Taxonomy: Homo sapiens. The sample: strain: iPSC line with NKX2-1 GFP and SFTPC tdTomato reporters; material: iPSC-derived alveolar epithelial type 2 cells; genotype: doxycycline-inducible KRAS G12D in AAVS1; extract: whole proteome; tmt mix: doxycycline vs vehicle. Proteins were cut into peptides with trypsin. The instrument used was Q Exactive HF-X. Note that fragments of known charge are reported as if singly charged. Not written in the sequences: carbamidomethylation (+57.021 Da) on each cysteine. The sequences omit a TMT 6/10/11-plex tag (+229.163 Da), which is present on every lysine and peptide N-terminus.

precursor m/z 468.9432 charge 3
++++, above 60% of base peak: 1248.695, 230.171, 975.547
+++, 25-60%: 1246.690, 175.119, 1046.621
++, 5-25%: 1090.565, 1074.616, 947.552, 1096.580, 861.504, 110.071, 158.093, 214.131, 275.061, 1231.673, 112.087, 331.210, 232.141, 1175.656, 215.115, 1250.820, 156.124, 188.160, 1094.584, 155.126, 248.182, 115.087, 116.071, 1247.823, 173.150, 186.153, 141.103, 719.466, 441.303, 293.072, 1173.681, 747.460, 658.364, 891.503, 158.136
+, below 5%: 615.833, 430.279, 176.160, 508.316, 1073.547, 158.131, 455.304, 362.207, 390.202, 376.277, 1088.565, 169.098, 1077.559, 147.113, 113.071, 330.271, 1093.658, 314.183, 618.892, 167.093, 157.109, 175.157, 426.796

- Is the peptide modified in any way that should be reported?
  The answer is no.

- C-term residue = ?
  Arginine, symbol R.

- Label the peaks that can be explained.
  [(230.171, "intact tag"), (975.547, "b4"), (175.119, "y1"), (1046.621, "a5"), (1074.616, "b5"), (947.552, "a4"), (861.504, "b3"), (158.093, "y1-NH3"), (214.131, "y2-H2O"), (112.087, "imm(R-NH3)"), (331.210, "y3"), (232.141, "y2"), (215.115, "y2-NH3"), (719.466, "a2"), (1173.681, "b6"), (747.460, "b2"), (658.364, "y6"), (430.279, "y4"), (508.316, "y7^2"), (362.207, "a1"), (390.202, "b1"), (314.183, "y3-NH3"), (157.109, "y1-H2O")]

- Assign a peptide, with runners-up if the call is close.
  CKNNVVGR (prob. 99%)